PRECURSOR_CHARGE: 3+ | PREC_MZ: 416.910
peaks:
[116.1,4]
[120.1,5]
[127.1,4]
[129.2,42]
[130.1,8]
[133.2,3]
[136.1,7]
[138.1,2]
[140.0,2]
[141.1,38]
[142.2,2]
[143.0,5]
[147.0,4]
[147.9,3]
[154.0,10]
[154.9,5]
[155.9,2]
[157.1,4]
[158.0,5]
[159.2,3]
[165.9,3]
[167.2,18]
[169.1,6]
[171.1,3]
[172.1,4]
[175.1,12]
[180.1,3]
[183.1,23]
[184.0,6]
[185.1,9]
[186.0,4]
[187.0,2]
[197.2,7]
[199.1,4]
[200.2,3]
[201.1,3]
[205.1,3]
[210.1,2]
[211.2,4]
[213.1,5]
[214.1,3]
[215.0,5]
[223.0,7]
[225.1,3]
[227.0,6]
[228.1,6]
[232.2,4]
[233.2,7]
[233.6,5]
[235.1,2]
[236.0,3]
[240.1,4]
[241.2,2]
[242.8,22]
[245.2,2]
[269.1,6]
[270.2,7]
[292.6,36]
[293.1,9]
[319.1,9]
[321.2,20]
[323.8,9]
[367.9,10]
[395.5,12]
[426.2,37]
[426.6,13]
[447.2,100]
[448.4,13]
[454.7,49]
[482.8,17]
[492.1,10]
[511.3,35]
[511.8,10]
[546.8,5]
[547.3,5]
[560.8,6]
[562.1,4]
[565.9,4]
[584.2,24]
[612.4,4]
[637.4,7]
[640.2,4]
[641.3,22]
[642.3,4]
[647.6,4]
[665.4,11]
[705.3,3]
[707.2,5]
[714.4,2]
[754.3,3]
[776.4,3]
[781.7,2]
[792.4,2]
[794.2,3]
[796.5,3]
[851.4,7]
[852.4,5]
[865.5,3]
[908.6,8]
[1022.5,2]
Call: KVIGPIH[Carbamidomethyl]GASGR
Est. probability: 55%
Not ruled out: none of these 45%
Neutral mass: 1247.708 Da
Matched peaks:
mz,ion
447.2,y(5)+
454.7,y(9)++
426.2,y(8)++
511.3,y(10)++
641.3,y(6)+
321.2,y(6)++
448.4,y(5)+ iso1
175.1,y(1)+
319.1,y(3)+
908.6,y(9)+
851.4,y(8)+
228.1,b(2)+
852.4,y(8)+ iso1
232.2,y(2)+
642.3,y(6)+ iso1
754.3,y(7)+

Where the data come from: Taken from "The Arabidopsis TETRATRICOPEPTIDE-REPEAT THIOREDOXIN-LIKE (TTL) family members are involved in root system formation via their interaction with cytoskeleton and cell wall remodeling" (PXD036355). The sample comes from Arabidopsis thaliana. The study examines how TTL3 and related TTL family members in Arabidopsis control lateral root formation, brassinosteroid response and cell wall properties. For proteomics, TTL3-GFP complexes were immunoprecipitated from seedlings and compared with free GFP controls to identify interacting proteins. The sample: material: seedlings (2-week-old); extract: anti-GFP immunoprecipitate. Digested with trypsin. Instrument | Orbitrap Fusion. MS2 resolution: low (0.5 m/z tolerance).